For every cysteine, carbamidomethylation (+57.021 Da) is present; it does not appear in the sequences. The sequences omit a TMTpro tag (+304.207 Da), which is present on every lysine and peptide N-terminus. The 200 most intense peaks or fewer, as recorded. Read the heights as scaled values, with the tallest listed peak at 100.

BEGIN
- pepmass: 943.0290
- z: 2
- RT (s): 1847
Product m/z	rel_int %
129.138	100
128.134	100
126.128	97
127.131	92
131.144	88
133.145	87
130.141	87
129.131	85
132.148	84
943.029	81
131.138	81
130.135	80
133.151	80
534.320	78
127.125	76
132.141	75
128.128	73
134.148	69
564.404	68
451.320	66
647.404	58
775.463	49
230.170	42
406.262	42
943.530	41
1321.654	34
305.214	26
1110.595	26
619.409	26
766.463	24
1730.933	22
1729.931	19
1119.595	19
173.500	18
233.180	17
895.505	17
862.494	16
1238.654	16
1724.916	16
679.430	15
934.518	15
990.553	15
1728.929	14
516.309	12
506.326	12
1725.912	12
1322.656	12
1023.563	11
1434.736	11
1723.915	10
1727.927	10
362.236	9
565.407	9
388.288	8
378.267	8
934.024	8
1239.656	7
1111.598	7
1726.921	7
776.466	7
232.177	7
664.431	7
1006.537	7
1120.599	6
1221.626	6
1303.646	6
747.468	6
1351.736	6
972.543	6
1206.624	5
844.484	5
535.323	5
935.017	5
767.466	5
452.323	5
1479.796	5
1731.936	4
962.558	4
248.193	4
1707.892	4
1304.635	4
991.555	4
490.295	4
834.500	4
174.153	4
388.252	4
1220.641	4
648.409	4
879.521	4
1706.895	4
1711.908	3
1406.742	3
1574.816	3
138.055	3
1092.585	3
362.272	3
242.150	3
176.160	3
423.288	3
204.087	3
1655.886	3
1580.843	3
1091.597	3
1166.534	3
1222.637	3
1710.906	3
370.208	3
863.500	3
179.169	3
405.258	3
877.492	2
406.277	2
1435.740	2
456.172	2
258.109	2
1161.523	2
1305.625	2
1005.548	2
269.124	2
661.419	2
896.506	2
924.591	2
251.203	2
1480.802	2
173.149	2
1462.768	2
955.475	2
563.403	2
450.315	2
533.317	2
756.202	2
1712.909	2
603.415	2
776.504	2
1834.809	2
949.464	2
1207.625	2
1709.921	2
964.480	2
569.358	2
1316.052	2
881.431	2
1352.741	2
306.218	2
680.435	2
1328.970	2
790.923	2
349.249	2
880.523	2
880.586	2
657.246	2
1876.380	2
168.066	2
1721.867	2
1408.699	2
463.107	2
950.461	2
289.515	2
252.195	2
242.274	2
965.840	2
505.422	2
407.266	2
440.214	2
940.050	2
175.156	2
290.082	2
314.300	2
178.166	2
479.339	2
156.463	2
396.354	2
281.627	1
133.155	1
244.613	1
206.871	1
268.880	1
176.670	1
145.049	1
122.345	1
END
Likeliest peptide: TQIQSQESDLK - 99%
PTMs: only the fixed ones | Theoretical neutral mass: 1884.0450 Da | Mass error: -0.8 ppm | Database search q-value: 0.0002
Assignments: 129.138 reporter | 128.134 reporter | 126.128 reporter | 127.131 reporter | 131.144 reporter | 133.145 reporter | 130.141 reporter | 129.131 reporter | 132.148 reporter | 943.029 precursor^2 | 131.138 reporter | 130.135 reporter | 133.151 reporter | 534.320 b2 | 127.125 reporter | 132.141 reporter | 128.128 reporter | 134.148 reporter | 564.404 y2 | 451.320 y1 | 647.404 b3 | 775.463 b4 | 406.262 b1 | 943.530 precursor^2+i | 1321.654 b9 | 305.214 cleaved tag | 1110.595 y7 | 619.409 a3 | 766.463 y4 | 1119.595 b7 | 895.505 y5 | 862.494 b5 | 1238.654 y8 | 679.430 y3 | 934.518 precursor-NH3^2 | 990.553 b6 | 516.309 b2-H2O | 506.326 a2 | 1322.656 b9+i | 1023.563 y6 | 1434.736 b10 | 565.407 y2+i | 378.267 a1 | 934.024 precursor-H2O^2 | 1239.656 y8+i | 1111.598 y7+i | 776.466 b4+i | 1006.537 y6-NH3 | 1120.599 b7+i | 1221.626 y8-NH3 | 1303.646 b9-H2O | 747.468 a4 | 1351.736 y9 | 972.543 b6-H2O | 1206.624 b8 | 844.484 b5-H2O | 535.323 b2+i | 935.017 precursor-NH3^2+i | 767.466 y4+i | 452.323 y1+i | 1479.796 y10 | 962.558 a6 | 991.555 b6+i | 834.500 a5 | 1220.641 y8-H2O | 648.409 b3+i | 1406.742 a10 | 1092.585 y7-H2O | 242.150 int(QI) | 1091.597 a7 | 1222.637 y8-NH3+i | 370.208 int(QIQ) | 863.500 b5+i | 877.492 y5-H2O | 1435.740 b10+i | 258.109 int(QE) | 1005.548 y6-H2O | 661.419 y3-H2O | 896.506 y5+i | 1480.802 y10+i | 1462.768 y10-NH3 | 1207.625 b8+i | 1352.741 y9+i | 306.218 cleaved tag+i | 680.435 y3+i | 407.266 b1+i | 133.155 reporter

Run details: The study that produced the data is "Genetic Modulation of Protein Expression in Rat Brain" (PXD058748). The sample comes from Rattus norvegicus. The sample: material: whole brain. Peptides were generated by digestion with trypsin. Spectra from Orbitrap Fusion, fragmentation method HCD.